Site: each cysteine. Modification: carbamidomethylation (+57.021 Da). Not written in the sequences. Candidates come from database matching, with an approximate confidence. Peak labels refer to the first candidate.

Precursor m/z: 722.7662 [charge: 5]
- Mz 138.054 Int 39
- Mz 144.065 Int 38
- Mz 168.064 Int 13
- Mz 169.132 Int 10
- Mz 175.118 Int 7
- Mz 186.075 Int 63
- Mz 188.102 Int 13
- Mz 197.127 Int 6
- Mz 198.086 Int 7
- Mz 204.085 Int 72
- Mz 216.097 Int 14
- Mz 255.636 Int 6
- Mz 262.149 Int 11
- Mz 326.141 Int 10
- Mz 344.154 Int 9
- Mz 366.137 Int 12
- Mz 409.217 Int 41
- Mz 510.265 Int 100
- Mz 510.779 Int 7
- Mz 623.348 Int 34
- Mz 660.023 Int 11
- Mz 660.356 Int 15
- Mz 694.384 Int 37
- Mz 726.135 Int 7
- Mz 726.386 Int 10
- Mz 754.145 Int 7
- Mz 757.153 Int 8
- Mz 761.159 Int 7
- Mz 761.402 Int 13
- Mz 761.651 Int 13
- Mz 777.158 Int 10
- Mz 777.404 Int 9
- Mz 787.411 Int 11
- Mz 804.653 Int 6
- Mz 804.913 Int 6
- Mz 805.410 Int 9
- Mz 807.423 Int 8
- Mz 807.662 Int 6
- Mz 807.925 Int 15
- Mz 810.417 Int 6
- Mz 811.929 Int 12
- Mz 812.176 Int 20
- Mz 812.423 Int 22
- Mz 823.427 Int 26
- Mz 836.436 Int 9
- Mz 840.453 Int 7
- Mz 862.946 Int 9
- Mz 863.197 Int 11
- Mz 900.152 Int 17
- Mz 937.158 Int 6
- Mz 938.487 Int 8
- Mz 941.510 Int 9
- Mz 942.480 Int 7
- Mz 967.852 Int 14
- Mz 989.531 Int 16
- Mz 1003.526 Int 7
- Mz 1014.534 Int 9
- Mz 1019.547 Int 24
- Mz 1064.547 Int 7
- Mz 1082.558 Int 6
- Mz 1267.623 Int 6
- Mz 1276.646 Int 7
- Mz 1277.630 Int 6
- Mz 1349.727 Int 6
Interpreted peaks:
y1 +R 175.118
y2 +S 262.149
y3 +F 409.217
y4 +T 510.265
y4²⁺ 255.636
y5 +L 623.348
y6 +A 694.384
y7 +E 823.427
y9 +PV 1019.547
y11 +EE 1277.630
y14²⁺ +PAK 787.411
y18²⁺ 989.531
y18³⁺ 660.023
y25²⁺ 1349.727
y25³⁺ 900.152
b2 +NT 216.097
b3 +Q 344.154
b10 1064.547
y7-H2O 805.410
b2-H2O 198.086
b3-H2O 326.141
b14-NH3²⁺ 726.386
a2 188.102
HexNAc fragment oxonium 138.054
HexNAc fragment oxonium 144.065
HexNAc-2H2O oxonium 168.064
HexNAc-H2O oxonium 186.075
HexNAc oxonium 204.085
HexHexNAc oxonium 366.137
Y0⁴⁺ 761.159
Y1⁴⁺ 811.929
Y0³⁺ 1014.534
int PV-CO 169.132
int PV 197.127
y18³⁺+i 660.356
Y1⁴⁺+i 812.176
Y1⁴⁺+2i 812.423
Putative peptide: NTQPVAKSTHPPPLPAKEEPVEALTFSR, carrying O-linked sugar of composition HexNAc2Hex1 (+568.212 Da) at an undetermined site (prob. 0.90)

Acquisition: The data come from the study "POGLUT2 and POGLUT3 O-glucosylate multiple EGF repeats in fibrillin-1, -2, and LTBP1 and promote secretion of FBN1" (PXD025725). Species: Homo sapiens. Recorded for this sample: strain: HEK293T; material: recombinant protein purified from conditioned medium; genotype: wild type; protein: LTBP1. The digestion used trypsin. Spectra were recorded on Q Exactive using HCD fragmentation.